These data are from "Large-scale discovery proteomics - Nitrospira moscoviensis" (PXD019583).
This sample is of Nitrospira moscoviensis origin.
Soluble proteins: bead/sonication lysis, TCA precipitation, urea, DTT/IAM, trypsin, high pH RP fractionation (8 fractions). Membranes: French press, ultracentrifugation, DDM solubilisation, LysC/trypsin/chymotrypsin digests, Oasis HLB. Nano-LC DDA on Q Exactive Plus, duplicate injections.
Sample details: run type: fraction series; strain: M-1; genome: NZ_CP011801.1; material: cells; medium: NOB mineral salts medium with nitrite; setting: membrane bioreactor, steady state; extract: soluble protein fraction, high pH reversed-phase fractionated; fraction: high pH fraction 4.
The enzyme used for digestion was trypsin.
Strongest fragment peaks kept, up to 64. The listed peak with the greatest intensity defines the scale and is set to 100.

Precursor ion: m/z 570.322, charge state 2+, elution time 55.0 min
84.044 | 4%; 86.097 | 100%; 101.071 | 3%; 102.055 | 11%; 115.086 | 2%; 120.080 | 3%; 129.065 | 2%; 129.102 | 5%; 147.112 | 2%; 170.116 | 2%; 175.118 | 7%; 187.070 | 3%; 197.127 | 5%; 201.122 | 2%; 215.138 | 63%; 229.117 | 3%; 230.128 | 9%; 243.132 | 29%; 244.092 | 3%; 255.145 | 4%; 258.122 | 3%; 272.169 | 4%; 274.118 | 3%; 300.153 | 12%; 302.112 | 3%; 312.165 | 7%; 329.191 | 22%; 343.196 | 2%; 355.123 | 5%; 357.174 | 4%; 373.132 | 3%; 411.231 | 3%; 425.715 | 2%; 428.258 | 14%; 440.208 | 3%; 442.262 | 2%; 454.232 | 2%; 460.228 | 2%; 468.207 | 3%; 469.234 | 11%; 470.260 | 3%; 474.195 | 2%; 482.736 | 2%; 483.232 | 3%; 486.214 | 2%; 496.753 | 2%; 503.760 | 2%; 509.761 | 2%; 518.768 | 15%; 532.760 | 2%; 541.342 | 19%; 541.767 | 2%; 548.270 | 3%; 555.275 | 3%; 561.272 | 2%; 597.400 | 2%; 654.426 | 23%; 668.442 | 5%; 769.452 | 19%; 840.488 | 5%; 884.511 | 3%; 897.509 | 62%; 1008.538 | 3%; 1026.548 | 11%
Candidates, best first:
1) LEGADILVGPR (confidence 99%)
Formula: C50H86N14O16
Theoretical neutral mass: 1138.6346 Da
Share of listed intensity explained: 79%
Cleavages seen: 10 of 10
Protein match: Putative 2Fe-2S ferredoxin (NITMOv2_4488, A0A0K2GJR2)
Residues: 92-102
Observed mass: 1138.629 Da
Fragment annotation:
- E-H2O immonium, 84.044
- L/I immonium, 86.097
- GA-CO internal, 101.071
- E immonium, 102.055
- GA internal, 129.065
- y1, 175.118
- EG internal, 187.070
- DI-CO internal, 201.122
- a2, 215.138
- DI internal, 229.117
- b2, 243.132
- GAD internal, 244.092
- y2-NH3, 255.145
- y2, 272.169
- b3, 300.153
- y3-NH3, 312.165
- y3, 329.191
- GADI internal, 357.174
- EGAD internal, 373.132
- y4-NH3, 411.231
- y4, 428.258
- b5-H2O, 468.207
- b5, 486.214
- y5, 541.342
- y6, 654.426
- y7, 769.452
- y8, 840.488
- y9, 897.509
- y10-H2O, 1008.538
- y10, 1026.548